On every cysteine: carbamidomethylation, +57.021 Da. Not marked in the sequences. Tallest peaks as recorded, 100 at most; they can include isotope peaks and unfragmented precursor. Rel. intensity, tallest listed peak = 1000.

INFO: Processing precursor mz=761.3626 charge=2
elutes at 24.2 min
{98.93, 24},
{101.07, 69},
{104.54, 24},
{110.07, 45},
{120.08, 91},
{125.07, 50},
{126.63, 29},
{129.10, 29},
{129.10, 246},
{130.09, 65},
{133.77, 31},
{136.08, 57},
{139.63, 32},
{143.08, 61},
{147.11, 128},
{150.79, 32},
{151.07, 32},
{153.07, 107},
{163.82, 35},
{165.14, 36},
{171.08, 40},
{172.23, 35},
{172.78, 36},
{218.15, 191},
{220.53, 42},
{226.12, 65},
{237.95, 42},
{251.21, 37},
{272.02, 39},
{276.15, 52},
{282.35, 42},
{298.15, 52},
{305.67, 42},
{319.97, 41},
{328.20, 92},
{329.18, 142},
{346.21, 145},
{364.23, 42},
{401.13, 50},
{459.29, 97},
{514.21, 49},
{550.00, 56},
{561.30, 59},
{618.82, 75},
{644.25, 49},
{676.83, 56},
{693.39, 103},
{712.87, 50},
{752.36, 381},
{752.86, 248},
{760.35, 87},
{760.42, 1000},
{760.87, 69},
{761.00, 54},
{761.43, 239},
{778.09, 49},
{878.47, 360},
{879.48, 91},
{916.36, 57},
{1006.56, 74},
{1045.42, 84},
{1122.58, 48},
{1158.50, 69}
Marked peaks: 101.07 Q immonium, 120.08 F immonium, 129.10 y1-H2O, 130.09 y1-NH3, 143.08 a2, 147.11 y1, 153.07 b2-H2O, 171.08 b2, 218.15 y2, 328.20 y3-H2O, 329.18 y3-NH3, 346.21 y3, 401.13 b4, 459.29 y4, 561.30 y10 2+, 618.82 y11 2+, 644.25 b6, 693.39 y6, 752.36 prec-H2O 2+, 752.86 prec-H2O 2+ iso1, 878.47 y8, 879.48 y8 iso1, 916.36 b9, 1006.56 y9, 1045.42 b10-H2O, 1158.50 b11-H2O
Best candidate: (+42.01)-GADDDKGQSFIQAK [very likely]
Modifications: acetylation on the N-terminus
Molecular formula: C64H100N18O25
Calculated monoisotopic mass: 1520.7107 Da
Mass error: -0.0 ppm
Matched intensity: 53%
Bond coverage: 11 of 13
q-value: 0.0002
Stretches of unproven order: G1-A2, G7-Q8

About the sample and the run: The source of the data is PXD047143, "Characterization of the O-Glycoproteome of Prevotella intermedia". organism=Prevotella intermedia ATCC 25611 = DSM 20706. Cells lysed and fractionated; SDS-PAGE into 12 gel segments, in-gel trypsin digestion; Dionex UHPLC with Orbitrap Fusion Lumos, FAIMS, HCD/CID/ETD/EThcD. The sample: strain: ATCC 25611. The peptides result from digestion with trypsin. These spectra were measured on Orbitrap Fusion Lumos.